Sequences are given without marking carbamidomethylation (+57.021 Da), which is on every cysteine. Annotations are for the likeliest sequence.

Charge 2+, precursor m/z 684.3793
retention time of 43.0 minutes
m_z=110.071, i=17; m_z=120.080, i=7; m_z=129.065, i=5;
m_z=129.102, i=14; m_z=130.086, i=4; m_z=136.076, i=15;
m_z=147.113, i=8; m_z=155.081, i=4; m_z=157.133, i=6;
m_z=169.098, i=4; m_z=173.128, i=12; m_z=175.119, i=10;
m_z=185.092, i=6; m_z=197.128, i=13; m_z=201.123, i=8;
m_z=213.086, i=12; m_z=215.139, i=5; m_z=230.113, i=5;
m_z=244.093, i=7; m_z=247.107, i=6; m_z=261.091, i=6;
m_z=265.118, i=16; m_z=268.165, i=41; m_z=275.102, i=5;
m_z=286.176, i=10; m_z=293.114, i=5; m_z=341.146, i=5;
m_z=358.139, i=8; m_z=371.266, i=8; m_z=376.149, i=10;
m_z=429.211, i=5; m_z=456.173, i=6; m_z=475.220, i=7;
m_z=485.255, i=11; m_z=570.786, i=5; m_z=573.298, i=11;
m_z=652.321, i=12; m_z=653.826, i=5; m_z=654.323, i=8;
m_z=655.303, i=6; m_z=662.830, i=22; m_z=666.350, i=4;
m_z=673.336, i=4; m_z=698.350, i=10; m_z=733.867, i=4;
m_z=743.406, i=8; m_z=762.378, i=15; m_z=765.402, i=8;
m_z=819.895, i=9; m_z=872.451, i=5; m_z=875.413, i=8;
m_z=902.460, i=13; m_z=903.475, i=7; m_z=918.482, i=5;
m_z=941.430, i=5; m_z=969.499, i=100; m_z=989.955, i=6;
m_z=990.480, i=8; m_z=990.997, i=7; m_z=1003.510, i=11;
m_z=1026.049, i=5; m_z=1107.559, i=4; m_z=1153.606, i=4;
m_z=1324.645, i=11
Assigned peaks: 175.12 (y(1)); 197.13 (b(2)-H2O); 215.14 (b(2)); 268.17 (b(3)-H2O); 286.18 (b(3)); 485.26 (y(9)++); 573.30 (y(5)); 743.41 (y(7)); 872.45 (y(8)); 969.50 (y(9))
Interpretation: LTAIPEGIPAETR (prob. 99%)
Modifications: none
Molecular formula: C60H102N16O20
Calculated mass: 1366.7456 Da
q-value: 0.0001
Protein: Leucine-rich repeat and immunoglobulin-like domain-containing nogo receptor-interacting protein 3 (Lingo3, Q6GQU6)
Protein positions: 44-56
Taxon: Mus musculus
Neutral mass: 1366.744 Da
Residues whose order the peaks leave open: L1-T2, G7-I8, P9-T12

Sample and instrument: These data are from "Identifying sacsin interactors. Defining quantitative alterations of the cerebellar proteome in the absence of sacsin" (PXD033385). Organisms in this study: Homo sapiens and Mus musculus. The digest was prepared with trypsin. Fragmentation used: HCD.